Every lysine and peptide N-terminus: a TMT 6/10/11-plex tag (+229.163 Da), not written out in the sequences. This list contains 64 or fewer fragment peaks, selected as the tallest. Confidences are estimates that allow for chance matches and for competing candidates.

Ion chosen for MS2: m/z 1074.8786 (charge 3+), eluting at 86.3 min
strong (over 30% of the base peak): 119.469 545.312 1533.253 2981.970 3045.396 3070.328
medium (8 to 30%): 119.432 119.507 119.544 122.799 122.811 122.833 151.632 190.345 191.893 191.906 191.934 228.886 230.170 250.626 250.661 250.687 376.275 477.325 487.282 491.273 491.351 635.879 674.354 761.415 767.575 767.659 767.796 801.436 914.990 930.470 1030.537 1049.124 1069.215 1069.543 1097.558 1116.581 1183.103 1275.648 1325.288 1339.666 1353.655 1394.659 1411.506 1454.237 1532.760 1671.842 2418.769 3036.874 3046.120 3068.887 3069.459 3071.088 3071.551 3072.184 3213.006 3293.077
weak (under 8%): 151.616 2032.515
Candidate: SLDEGQAVSYDVEQSDRGPQAANVTK
Confidence: 90%
Could also be: -
PTMs: only the fixed ones; Elemental formula: C130[13C]8H222N36[15N]2O50; Mass error: -2.1 ppm; Intensity explained: 21%; Cleavages seen: 9 of 25; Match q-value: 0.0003; Species: Lacticaseibacillus rhamnosus; Order not fixed by the main ion series: S1-D3, G5-A7, Y10-D11, V12-D16, R17-V24
Peaks accounted for: 376.275 = y1+, 477.325 = y2+, 635.879 = y10++, 914.990 = y15++, 1097.558 = y18++, 1339.666 = y23++, 545.312 = b3+, 674.354 = b4+, 930.470 = b7+, 1116.581 = b9+, 1394.659 = b11+, 1069.215 = prec-NH3+++, 230.170 = whole tag, 1069.543 = prec-NH3+++ M+1

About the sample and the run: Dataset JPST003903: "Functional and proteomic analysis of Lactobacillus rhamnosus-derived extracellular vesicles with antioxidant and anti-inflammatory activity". The sample material stems from Lacticaseibacillus rhamnosus. Conditions of this sample: strain: BS-Pro-8 (KCTC 15876BP); material: bacterial vesicles (extracellular vesicles and cell-derived vesicles, pooled); method: TMT 6-plex, nano-LC C18, Orbitrap Exploris 480; tmt channels: extracellular vesicles and cell-derived vesicles. The enzyme used for digestion was trypsin. MS/MS fragmentation: HCD.